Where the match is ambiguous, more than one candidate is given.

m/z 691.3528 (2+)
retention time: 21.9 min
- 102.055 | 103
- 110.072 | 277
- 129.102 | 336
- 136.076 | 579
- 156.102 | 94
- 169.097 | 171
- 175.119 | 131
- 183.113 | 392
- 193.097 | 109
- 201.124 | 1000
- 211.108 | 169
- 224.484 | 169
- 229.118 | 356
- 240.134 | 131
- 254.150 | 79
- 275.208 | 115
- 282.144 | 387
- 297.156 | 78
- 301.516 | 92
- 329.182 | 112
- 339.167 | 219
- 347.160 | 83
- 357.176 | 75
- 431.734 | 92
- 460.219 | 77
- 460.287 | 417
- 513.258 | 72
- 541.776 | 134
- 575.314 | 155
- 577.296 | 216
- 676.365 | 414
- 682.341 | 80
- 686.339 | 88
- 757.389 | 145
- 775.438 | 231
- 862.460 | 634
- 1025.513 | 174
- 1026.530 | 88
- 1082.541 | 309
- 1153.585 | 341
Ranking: {"EVAGYSVTDGQKK": "firm"}
Mods: none | Chemical formula: C59H96N16O22 | Monoisotopic mass: 1380.6885 Da | Mass error: +1.8 ppm | Share of listed intensity explained: 75% | Cleavages seen: 9 of 12 | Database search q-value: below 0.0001 | Observed mass: 1380.691 Da
Peaks accounted for: y(2) +KK (275.208), y(4) +GQ (460.287), y(5) +D (575.314), y(6) +T (676.365), y(7) +V (775.438), y(8) +S (862.460), y(8)²⁺ (431.734), y(9) +Y (1025.513), y(9)²⁺ (513.258), y(10) +G (1082.541), y(10)²⁺ (541.776), y(11) +A (1153.585), y(11)²⁺ (577.296), b(2) +EV (229.118), b(4) +AG (357.176), y(1)-H2O (129.102), b(2)-H2O (211.108), b(3)-H2O (282.144), b(4)-H2O (339.167), a(1) (102.055), a(2) (201.124), a(4) (329.182), parent-H2O²⁺ (682.341), imm. Y (136.076)

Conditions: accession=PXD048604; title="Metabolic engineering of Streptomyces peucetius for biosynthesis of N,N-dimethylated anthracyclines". Organism(s): Streptomyces peucetius subsp. caesius. The sample was digested using trypsin. Fragmentation was carried out by HCD, with Q Exactive HF as the instrument.